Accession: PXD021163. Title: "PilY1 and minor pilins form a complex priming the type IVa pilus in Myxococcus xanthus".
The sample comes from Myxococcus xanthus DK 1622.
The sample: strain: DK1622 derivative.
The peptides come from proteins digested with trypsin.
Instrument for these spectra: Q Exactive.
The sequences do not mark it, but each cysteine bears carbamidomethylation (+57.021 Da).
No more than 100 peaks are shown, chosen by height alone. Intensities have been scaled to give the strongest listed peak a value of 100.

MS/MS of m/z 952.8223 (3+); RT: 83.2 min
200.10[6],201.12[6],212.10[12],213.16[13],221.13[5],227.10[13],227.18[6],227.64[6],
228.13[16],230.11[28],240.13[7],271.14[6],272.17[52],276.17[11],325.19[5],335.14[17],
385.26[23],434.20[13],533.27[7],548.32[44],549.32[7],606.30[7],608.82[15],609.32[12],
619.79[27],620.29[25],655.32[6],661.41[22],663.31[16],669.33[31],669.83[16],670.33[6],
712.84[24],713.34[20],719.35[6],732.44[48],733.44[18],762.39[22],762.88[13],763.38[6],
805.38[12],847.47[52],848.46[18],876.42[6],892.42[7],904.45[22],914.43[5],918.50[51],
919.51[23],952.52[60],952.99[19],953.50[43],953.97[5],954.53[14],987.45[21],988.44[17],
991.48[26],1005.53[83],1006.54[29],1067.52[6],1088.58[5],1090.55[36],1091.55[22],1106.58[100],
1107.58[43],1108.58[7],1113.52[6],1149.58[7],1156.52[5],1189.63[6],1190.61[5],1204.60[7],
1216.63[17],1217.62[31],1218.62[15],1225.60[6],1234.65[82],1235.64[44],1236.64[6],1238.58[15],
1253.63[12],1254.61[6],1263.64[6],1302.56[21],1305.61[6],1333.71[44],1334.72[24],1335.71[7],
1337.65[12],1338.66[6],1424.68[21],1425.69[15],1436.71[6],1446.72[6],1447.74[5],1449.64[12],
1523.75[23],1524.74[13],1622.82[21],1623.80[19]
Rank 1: VSPEDVQHVVYGNVVQTSADAIYLPR
Conf.: 99%
Modifications: none; Chemical formula: C127H198N34O41; Theoretical neutral mass: 2855.4454 Da; Error: -0.1 ppm; Matched intensity: 67%; Backbone bonds with an ion: 16 of 25; From protein: Beta-ketothiolase (bktB, Q1D003); Position in protein: 49-74; Species: Myxococcus xanthus; Precursor neutral mass: 2855.445 Da; Residues whose order the peaks leave open: V1-H8, G12-N13, P25-R26
Fragment ions: internal QT-H2O at 212.10 | internal PE at 227.10 | internal VQ at 228.13 | internal QT at 230.11 | internal GNV at 271.14 | y2 at 272.17 | internal YGN at 335.14 | y3 at 385.26 | internal VYGN at 434.20 | y4 at 548.32 | y4 isotope at 549.32 | y11-H2O++ at 608.82 | y11-H2O++ isotope at 609.32 | y5 at 661.41 | b13++ at 712.84 | b13++ isotope at 713.34 | y6 at 732.44 | y6 isotope at 733.44 | b14++ at 762.39 | y7 at 847.47 | y7 isotope at 848.46 | b8 at 892.42 | y8 at 918.50 | y8 isotope at 919.51 | b9 at 991.48 | y9 at 1005.53 | y9 isotope at 1006.54 | y10-H2O at 1088.58 | b10 at 1090.55 | b10 isotope at 1091.55 | y10 at 1106.58 | y10 isotope at 1107.58 | y10 2nd isotope at 1108.58 | y11-H2O at 1216.63 | y11-NH3 at 1217.62 | y11-NH3 isotope at 1218.62 | y11 at 1234.65 | y11 isotope at 1235.64 | y11 2nd isotope at 1236.64 | b11 at 1253.63 | y12 at 1333.71 | y12 isotope at 1334.72 | y12 2nd isotope at 1335.71 | b13 at 1424.68 | b13 isotope at 1425.69 | b14 at 1523.75 | b14 isotope at 1524.74 | b15 at 1622.82